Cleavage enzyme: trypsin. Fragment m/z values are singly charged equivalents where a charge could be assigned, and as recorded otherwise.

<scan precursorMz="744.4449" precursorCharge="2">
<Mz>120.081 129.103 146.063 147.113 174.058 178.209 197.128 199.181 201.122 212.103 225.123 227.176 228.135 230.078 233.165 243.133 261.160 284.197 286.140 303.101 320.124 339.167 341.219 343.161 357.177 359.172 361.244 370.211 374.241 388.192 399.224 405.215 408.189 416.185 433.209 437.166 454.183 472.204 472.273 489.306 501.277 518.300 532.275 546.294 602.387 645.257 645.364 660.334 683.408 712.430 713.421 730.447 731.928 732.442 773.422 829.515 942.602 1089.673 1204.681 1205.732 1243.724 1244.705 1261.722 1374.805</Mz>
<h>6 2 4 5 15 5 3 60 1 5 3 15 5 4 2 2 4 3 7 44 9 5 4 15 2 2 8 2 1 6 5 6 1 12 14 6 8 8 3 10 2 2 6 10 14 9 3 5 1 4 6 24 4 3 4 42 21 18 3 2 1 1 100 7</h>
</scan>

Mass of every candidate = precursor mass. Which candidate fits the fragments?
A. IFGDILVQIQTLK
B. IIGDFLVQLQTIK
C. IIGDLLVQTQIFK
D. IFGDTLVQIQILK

The answer is IIGDFLVQLQTIK, option B. b and y ions that find a matching peak: 11 for A, 14 for B, 8 for C and 4 for D.

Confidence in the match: secure
Assigned peaks: 120.081 F immonium | 129.103 y(1)-H2O | 147.113 y(1) | 199.181 a(2) | 227.176 b(2) | 228.135 int VQ | 233.165 int FL-CO | 261.160 int FL | 284.197 b(3) | 286.140 int IGD | 320.124 int GDF | 341.219 int LVQ | 361.244 y(3) | 370.211 int QLQ | 399.224 b(4) | 433.209 int IGDF | 472.273 y(4)-NH3 | 489.306 y(4) | 518.300 a(5) | 546.294 b(5) | 602.387 y(5) | 712.430 y(6)-H2O | 713.421 y(6)-NH3 | 730.447 y(6) | 829.515 y(7) | 942.602 y(8) | 1089.673 y(9) | 1261.722 y(11) | 1374.805 y(12)